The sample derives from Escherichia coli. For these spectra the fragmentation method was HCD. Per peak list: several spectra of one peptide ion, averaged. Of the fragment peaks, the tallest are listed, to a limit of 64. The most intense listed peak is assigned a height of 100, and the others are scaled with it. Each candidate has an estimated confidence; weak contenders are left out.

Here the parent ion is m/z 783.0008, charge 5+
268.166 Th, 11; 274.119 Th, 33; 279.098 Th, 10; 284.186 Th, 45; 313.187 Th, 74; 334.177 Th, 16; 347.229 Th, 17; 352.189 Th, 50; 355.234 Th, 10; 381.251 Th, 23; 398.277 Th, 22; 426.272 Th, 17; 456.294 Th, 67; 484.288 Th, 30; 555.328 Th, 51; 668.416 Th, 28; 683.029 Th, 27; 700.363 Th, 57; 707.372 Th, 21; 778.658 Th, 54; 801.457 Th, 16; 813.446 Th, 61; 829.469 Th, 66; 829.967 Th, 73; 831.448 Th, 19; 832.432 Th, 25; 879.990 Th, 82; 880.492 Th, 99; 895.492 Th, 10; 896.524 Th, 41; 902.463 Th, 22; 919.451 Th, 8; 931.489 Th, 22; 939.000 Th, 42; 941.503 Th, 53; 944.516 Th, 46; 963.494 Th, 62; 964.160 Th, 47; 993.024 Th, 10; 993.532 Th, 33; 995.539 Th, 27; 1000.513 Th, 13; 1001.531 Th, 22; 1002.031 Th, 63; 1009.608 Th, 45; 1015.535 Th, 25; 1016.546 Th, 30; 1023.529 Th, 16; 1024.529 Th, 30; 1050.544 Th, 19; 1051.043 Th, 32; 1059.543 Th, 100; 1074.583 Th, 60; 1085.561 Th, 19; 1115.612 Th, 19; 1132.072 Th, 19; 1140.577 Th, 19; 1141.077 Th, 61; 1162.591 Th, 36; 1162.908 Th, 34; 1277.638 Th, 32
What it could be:
1. AGIALN[Deamidated]DN[Deamidated]FVKLVSWYDN[Deamidated]ETGYSNKVLDLIAHISK (0.65)
2. AGIALN[Deamidated]DN[Deamidated]FVKLVSWYDNETGYSN[Deamidated]KVLDLIAHISK (0.25)
Peak assignments for the leading candidate:
  274.119 int SW
  279.098 int YD
  313.187 b4
  347.229 y3
  355.234 int GIAL
  398.277 a5
  426.272 b5
  484.288 y4
  555.328 y5
  668.416 y6
  829.469 y15^2+
  829.967 y15^2+ isotope
  879.990 y16^2+
  880.492 y16^2+ isotope
  896.524 y8
  944.516 y17^2+
  993.024 y18-H2O^2+
  993.532 y18-NH3^2+
  1002.031 y18^2+
  1009.608 y9
  1050.544 y19-H2O^2+
  1051.043 y19-NH3^2+
  1059.543 y19^2+
  1132.072 y20-H2O^2+
  1141.077 y20^2+
  1162.591 y30^3+
  1162.908 y30^3+ isotope
  1277.638 y22^2+